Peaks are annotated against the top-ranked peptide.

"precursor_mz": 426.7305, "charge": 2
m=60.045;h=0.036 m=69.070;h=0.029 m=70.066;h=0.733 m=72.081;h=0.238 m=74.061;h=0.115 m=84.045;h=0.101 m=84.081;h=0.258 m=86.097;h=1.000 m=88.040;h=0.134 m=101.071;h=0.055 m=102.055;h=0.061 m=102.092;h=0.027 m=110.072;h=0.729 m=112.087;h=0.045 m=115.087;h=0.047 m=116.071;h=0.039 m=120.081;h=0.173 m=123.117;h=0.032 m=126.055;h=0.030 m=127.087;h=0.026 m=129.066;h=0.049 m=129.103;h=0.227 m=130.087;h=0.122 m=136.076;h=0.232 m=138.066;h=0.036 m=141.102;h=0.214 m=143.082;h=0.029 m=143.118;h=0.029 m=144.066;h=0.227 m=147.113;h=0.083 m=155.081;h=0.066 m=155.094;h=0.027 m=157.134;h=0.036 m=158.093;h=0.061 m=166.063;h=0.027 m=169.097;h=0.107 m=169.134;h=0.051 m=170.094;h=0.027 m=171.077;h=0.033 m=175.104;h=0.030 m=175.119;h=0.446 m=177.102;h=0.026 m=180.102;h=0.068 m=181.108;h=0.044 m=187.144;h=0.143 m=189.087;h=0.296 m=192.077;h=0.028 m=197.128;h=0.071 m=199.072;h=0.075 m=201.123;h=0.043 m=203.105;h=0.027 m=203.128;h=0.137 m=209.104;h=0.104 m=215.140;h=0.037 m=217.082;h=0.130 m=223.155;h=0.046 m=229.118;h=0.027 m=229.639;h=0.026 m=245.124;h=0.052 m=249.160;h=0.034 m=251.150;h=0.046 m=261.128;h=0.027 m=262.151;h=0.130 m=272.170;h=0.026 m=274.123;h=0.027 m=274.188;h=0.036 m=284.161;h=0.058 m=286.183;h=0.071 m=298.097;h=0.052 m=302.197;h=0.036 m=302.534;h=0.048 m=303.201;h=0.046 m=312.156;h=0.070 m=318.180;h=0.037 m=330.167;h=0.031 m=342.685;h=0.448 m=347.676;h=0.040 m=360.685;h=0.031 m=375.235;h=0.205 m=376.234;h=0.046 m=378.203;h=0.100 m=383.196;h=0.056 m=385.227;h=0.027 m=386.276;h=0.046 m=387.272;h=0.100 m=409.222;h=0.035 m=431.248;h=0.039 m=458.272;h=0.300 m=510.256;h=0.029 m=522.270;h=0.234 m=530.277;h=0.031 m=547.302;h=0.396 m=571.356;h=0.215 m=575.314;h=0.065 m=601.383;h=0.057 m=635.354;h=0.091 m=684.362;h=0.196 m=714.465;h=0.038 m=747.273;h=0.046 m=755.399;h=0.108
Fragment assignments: {"175.119": "y1 +R", "274.188": "y2 +V", "387.272": "y3 +L", "547.302": "y4 +C[+57.0215]", "684.362": "y5 +H", "342.685": "y5²⁺", "755.399": "y6 +A", "378.203": "y6²⁺", "169.097": "b2 +PA", "158.093": "y1-NH3", "530.277": "y4-NH3", "141.102": "a2", "181.108": "AH-CO internal", "209.104": "AH internal", "274.123": "C[+57.0215]L internal", "298.097": "HC[+57.0215] internal", "70.066": "imm P", "72.081": "imm V", "86.097": "imm L/I", "110.072": "imm H", "112.087": "imm R-NH3"}
Interpretation: PAHC[+57.0215]LVR
Posterior probability: 99%
Modifications: carbamidomethylation on C4
Molecular formula: C36H61N13O9S
Theoretical neutral mass: 851.4436 Da
Bond coverage: 6 of 6
Taxon: Toxoplasma gondii

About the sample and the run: Sampled organism(s): Toxoplasma gondii RH. Sample conditions: strain: RH TIR1; material: tachyzoites grown in human foreskin fibroblasts; genotype: VMP1 auxin-inducible degron, HA-tagged; treatment: no auxin (IAA); time: 48 h post-infection; extract: anti-HA immunoprecipitate. The sample was digested using trypsin. The instrument was Q Exactive HF, and the fragmentation method was HCD.